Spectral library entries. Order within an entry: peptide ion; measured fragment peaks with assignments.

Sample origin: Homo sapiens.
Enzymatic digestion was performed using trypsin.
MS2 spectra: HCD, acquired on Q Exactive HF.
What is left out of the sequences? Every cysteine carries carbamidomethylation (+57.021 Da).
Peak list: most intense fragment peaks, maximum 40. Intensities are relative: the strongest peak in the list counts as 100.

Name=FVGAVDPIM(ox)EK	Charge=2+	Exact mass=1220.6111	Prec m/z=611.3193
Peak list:
86.097 = 100 (immonium L/I)
101.072 = 9
102.056 = 9 (immonium E)
110.072 = 19
120.082 = 65 (immonium F)
127.087 = 10
129.103 = 21 (y1-H2O)
130.086 = 9 (y1-NH3)
131.119 = 7
136.076 = 22
143.119 = 17
144.082 = 11
147.114 = 13 (y1)
155.082 = 9
173.129 = 19
175.120 = 13
185.165 = 9
201.124 = 11
219.151 = 54 (a2)
228.137 = 9 (int(VGA))
242.151 = 14
247.148 = 12 (b2)
304.167 = 12 (b3)
369.229 = 7
396.264 = 14
423.187 = 8
477.765 = 8
498.238 = 13
545.288 = 6
569.339 = 14
633.332 = 30 (y5)
634.360 = 22
717.377 = 7
748.370 = 9
798.450 = 10
800.452 = 17
801.438 = 7
911.482 = 14 (y9-CH4SO)
975.487 = 18 (y9)
976.478 = 6
END
Confidence in the match: high, 99%